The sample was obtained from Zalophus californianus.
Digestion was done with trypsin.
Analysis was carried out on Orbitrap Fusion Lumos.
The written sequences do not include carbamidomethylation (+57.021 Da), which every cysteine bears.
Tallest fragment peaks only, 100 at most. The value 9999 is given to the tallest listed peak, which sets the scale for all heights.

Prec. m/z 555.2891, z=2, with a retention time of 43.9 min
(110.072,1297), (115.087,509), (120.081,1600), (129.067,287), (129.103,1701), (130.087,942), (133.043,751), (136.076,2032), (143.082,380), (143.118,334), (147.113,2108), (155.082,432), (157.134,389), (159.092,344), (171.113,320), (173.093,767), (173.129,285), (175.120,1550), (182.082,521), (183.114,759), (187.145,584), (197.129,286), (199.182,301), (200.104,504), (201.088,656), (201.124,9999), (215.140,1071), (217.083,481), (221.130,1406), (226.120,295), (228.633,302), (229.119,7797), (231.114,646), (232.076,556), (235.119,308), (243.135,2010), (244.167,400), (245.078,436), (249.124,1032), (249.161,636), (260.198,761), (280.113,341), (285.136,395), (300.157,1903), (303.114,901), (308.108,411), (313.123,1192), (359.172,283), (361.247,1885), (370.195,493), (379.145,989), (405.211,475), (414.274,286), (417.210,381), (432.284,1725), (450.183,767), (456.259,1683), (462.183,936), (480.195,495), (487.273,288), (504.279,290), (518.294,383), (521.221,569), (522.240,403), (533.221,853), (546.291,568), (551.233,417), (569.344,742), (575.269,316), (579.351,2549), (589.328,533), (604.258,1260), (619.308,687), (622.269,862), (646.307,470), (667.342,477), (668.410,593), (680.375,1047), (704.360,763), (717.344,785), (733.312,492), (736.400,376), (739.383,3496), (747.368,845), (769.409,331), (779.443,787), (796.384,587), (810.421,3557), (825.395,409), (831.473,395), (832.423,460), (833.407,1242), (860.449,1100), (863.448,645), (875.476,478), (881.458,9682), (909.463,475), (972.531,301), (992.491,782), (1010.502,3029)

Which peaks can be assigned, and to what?
147.113 y1
260.198 y2
361.247 y3
432.284 y4
579.351 y5
739.383 y6
370.195 y6++
810.421 y7
881.458 y8
1010.502 y9
229.119 b2
300.157 b3
129.103 y1-H2O
130.087 y1-NH3
414.274 y4-H2O
863.448 y8-H2O
992.491 y9-H2O
201.124 a2
115.087 internal AA-CO
143.082 internal AA
155.082 internal AT-H2O
173.093 internal AT
187.145 internal TI-CO
197.129 internal TI-H2O
201.088 internal EA
215.140 internal TI
232.076 internal AC
280.113 internal CF-CO
303.114 internal AAC
308.108 internal CF
379.145 internal ACF
450.183 internal AACF
480.195 internal CFAT
120.081 imm. F
133.043 imm. C(cam)

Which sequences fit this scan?
#1 VEAACFATIK	99%
Probable co-eluting peptide: EFEDALTER (2+, m/z 555.26): y1 175.120, y3 405.211, y4 518.294, y5 589.328, y6 704.360, y7 833.407